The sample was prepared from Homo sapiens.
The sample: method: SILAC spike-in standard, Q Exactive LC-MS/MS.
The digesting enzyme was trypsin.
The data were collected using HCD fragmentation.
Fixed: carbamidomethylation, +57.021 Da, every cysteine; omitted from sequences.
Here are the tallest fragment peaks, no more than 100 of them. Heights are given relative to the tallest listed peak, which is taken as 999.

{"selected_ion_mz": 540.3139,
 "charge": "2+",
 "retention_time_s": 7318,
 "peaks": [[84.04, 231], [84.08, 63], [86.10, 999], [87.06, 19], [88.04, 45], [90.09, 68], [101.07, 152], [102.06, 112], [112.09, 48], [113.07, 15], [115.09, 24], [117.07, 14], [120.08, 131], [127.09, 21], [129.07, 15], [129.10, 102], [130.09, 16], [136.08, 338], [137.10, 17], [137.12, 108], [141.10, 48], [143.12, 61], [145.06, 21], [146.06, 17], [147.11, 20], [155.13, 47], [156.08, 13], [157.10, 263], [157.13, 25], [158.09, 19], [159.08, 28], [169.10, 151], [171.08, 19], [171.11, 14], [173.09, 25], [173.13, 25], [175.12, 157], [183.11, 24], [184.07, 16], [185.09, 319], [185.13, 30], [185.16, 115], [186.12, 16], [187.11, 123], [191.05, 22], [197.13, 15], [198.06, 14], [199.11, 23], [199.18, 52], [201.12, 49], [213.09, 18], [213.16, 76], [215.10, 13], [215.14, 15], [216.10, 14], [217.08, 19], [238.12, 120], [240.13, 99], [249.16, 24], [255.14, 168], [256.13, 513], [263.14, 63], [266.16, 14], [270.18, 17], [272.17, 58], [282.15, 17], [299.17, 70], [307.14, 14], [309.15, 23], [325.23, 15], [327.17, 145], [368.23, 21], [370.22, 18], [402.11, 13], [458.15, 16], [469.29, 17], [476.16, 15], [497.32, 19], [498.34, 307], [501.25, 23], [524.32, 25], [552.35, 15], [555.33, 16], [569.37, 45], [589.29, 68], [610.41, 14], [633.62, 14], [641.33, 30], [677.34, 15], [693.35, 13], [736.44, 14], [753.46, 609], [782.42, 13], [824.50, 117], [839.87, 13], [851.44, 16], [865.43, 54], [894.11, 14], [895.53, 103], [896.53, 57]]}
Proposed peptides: {"[Acetyl]-AAAASPAILPR": "fairly high, 95%"}
Mods: acetylation on the N-terminus; Monoisotopic mass: 1078.6135 Da; Error: -0.2 ppm; Intensity explained: 59%; Backbone bonds with an ion: 7 of 10; Measured neutral mass: 1078.613 Da; Order not fixed by the main ion series: A1-A2, S5-P6
Peak labels: imm L/I (86.10), imm R-NH3 (112.09), int PA-CO (141.10), a2+ (157.10), int AI-CO (157.13), y1-NH3+ (158.09), int AS (159.08), int PA (169.10), y1+ (175.12), b2+ (185.09), int AI (185.13), b3-H2O+ (238.12), y2-NH3+ (255.14), b3+ (256.13), y2+ (272.17), a4+ (299.17), b4-H2O+ (309.15), b4+ (327.17), y3-NH3+ (368.23), y4+ (498.34), y5-NH3+ (552.35), y5+ (569.37), y7-NH3+ (736.44), y7+ (753.46), y8+ (824.50), y9+ (895.53)